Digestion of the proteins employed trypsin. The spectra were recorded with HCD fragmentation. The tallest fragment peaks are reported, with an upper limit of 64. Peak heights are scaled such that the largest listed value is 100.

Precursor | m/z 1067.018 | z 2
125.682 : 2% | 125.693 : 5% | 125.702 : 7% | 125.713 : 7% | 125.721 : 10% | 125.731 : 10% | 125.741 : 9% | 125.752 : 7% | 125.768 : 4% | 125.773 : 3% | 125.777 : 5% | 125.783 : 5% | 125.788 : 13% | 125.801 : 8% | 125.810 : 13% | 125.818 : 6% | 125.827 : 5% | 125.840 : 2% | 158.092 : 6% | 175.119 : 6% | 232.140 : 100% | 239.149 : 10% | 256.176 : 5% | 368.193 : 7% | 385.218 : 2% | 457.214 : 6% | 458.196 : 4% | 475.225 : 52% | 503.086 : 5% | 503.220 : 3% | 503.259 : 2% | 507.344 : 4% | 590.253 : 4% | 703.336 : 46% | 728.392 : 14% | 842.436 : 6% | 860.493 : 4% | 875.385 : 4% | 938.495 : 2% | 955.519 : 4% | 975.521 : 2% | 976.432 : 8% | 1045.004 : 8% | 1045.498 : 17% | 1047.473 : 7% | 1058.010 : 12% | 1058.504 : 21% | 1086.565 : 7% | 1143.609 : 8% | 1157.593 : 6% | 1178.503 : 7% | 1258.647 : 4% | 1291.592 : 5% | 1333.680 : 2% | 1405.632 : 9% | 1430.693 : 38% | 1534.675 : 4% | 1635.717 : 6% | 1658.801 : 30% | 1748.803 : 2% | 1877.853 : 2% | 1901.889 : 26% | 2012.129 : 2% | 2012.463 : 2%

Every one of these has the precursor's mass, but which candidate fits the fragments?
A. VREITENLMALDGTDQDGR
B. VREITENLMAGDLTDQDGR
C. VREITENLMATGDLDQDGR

Answer: C, VREITENLMATGDLDQDGR.

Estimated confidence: very strong, 99%
Peak assignments: 158.092: y1-17 | 175.119: y1 | 232.140: y2 | 239.149: b2-17 | 256.176: b2 | 368.193: b3-17 | 385.218: b3 | 457.214: y4-18 | 458.196: y4-17 | 475.225: y4 | 590.253: y5 | 703.336: y6 | 728.392: b6 | 842.436: b7 | 875.385: y8 | 938.495: b8-17 | 955.519: b8 | 976.432: y9 | 1047.473: y10 | 1058.010: prec-18^2+ | 1058.504: prec-17^2+ | 1086.565: b9 | 1157.593: b10 | 1178.503: y11 | 1258.647: b11 | 1291.592: y12 | 1405.632: y13 | 1430.693: b13 | 1534.675: y14 | 1635.717: y15 | 1658.801: b15 | 1748.803: y16 | 1877.853: y17 | 1901.889: b17